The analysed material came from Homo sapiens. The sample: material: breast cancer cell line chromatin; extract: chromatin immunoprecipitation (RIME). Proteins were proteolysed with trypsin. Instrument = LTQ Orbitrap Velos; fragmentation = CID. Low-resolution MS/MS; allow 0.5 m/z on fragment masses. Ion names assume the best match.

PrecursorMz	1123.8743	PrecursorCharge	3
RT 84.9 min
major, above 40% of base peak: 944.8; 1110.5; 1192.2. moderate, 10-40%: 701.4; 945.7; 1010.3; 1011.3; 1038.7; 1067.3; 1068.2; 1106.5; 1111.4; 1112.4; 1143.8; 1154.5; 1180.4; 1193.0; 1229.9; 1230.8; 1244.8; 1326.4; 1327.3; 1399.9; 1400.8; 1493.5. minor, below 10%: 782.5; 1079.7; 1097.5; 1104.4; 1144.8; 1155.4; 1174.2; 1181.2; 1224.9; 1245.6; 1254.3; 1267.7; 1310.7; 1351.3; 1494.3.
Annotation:
782.5 → y13++
944.8 → y16++ +PNL
1010.3 → y17++ +M
1067.3 → y18++ +N
1180.4 → y20++ +IL
1244.8 → y21++ +E
1326.4 → y22++ +Y
1399.9 → y23++ +F
701.4 → b6-H2O
1106.5 → b9-H2O
Ranked matches:
#1 EQQN[Deamidated]AFYEILNMPNLNEEQRN[Deamidated]GFIQSLK (less likely)
#2 EQ[Deamidated]QNAFYEILNMPNLNEEQRN[Deamidated]GFIQSLK (less likely)
#3 EQQ[Deamidated]NAFYEILNMPNLNEEQRN[Deamidated]GFIQSLK (less likely)
The site of the modification is ambiguous.
Precursor neutral mass: 3368.601 Da